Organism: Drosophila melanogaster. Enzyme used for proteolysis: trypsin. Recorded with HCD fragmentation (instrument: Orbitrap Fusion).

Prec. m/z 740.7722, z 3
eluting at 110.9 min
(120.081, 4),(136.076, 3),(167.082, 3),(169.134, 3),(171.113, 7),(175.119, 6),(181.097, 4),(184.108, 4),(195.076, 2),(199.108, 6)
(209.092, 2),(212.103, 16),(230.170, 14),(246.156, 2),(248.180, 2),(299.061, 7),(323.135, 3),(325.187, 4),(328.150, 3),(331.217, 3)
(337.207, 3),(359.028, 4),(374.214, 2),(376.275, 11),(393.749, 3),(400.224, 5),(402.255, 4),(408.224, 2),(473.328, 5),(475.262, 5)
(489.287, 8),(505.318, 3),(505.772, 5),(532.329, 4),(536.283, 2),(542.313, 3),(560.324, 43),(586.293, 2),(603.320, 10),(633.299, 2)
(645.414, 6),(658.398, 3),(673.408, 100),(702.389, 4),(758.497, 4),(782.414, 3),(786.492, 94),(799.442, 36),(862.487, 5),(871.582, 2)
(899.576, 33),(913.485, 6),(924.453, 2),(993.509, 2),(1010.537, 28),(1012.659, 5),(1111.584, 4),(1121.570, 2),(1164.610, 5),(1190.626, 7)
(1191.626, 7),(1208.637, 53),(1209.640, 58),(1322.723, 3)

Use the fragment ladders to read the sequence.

A neutral mass of 2219.295 Da follows from the precursor at m/z 740.7722 with charge 3+.

y series, read from the C-terminus, starting from water plus a proton (19.018):
y1 175.119: +156.101 = R
y2 246.156: +71.037 = A
y3 374.214: +128.058 = Q
y4 475.262: +101.048 = T
y5 603.320: +128.058 = Q
y6 702.389: +99.069 = V
y7 799.442: +97.053 = P
y8 913.485: +114.043 = N
y9 1010.537: +97.052 = P
y10 1111.584: +101.047 = T
y11 1208.637: +97.053 = P
Intact peptide (MH+) less the final y ion: 1011.67 = an open gap

b ladder, read from the N-terminal end, beginning with a proton (1.007):
b1 331.217: +330.210 = T with the terminal +229.16
b2 402.255: +71.038 = A
b3 489.287: +87.032 = S
b4 560.324: +71.037 = A
b5 673.408: +113.084 = L/I
b6 786.492: +113.084 = L/I
b7 899.576: +113.084 = L/I
b8 1012.659: +113.083 = L/I

The match is the peptide (+229.16)-TASALLLLPTPNPVQTQAR. Its calculated mass is 2219.284 Da. These steps cannot tell L from I.

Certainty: 99%
Marked peaks:
  175.119 y1 +R
  246.156 y2 +A
  374.214 y3 +Q
  475.262 y4 +T
  603.320 y5 +Q
  702.389 y6 +V
  799.442 y7 +P
  400.224 y7^2
  913.485 y8 +N
  1010.537 y9 +P
  505.772 y9^2
  1111.584 y10 +T
  1208.637 y11 +P
  331.217 b1 +(+229.16)-T
  402.255 b2 +A
  489.287 b3 +S
  560.324 b4 +A
  673.408 b5 +L
  786.492 b6 +L
  899.576 b7 +L
  1012.659 b8 +L
  586.293 y5-NH3
  782.414 y7-NH3
  993.509 y9-NH3
  1190.626 y11-H2O
  542.313 b4-H2O
  532.329 a4
  645.414 a5
  758.497 a6
  871.582 a7
  171.113 internal-PT-CO
  181.097 internal-PT-H2O
  184.108 internal-PN-CO
  199.108 internal-PT
  212.103 internal-PN
  325.187 internal-PVQ
  408.224 internal-PNPV
  536.283 internal-PNPVQ
  230.170 intact tag
  1191.626 y11-H2O+i
  1209.640 y11+i